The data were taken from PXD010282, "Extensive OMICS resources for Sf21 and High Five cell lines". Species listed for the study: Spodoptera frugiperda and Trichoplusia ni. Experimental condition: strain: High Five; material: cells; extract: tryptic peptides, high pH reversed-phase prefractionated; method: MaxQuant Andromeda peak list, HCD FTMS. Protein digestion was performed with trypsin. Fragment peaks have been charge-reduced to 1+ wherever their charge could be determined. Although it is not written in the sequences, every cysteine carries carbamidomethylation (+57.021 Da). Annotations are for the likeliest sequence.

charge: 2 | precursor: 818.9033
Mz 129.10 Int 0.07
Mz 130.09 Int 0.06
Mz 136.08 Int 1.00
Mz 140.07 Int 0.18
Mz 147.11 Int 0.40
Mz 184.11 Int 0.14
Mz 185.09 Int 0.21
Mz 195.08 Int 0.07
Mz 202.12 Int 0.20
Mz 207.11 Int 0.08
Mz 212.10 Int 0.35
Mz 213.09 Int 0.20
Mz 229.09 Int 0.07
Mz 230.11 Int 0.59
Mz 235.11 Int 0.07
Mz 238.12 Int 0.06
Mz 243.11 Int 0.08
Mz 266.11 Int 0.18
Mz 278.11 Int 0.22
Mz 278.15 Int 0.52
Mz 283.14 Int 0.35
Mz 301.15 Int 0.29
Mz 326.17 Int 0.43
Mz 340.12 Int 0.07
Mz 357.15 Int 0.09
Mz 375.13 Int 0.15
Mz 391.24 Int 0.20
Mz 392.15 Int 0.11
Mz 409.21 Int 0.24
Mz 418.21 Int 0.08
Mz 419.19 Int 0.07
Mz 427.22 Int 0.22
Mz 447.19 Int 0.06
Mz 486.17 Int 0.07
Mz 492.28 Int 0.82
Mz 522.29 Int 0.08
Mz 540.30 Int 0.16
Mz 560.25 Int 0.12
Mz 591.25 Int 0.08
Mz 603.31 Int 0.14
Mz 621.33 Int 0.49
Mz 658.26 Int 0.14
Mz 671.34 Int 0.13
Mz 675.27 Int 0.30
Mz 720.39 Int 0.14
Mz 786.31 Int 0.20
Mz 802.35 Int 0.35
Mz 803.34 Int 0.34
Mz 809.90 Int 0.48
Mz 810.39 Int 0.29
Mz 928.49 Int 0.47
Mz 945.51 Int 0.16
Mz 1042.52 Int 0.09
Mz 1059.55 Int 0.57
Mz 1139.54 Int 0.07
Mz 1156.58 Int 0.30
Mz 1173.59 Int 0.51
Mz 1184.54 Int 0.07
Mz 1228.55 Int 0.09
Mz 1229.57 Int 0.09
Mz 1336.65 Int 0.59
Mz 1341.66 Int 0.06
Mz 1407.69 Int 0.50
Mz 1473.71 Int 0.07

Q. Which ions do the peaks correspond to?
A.
y1 +K	147.11
y2 +M	278.15
y3 +L	391.24
y4 +T	492.28
y5 +E	621.33
y6 +V	720.39
y8 +QP	945.51
y9 +N	1059.55
y10 +N	1173.59
y11 +Y	1336.65
y12 +A	1407.69
b2 +QT	230.11
b3 +A	301.15
y1-H2O	129.10
y1-NH3	130.09
y5-H2O	603.31
y8-NH3	928.49
y9-NH3	1042.52
y10-NH3	1156.58
b2-H2O	212.10
b2-NH3	213.09
b3-H2O	283.14
b4-NH3	447.19
b5-H2O	560.25
b6-NH3	675.27
b7-H2O	802.35
b7-NH3	803.34
b11-H2O	1228.55
b12-H2O	1341.66
a2	202.12
precursor-H2O²⁺	809.90
precursor-NH3²⁺	810.39
int AY-CO	207.11
int NN	229.09
int AY	235.11
int NQ	243.11
int YN	278.11
int PVE	326.17
int NNQ	357.15
int YNN	392.15
int PVET	427.22
int PVETL	540.30
int PVETLM	671.34
immonium Y	136.08

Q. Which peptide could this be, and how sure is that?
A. QTAYNNQPVETLMK
Conf.: almost certain
Not ruled out: -

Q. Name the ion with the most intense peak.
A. That peak, m/z 136.08, is immonium Y: the immonium ion of tyrosine.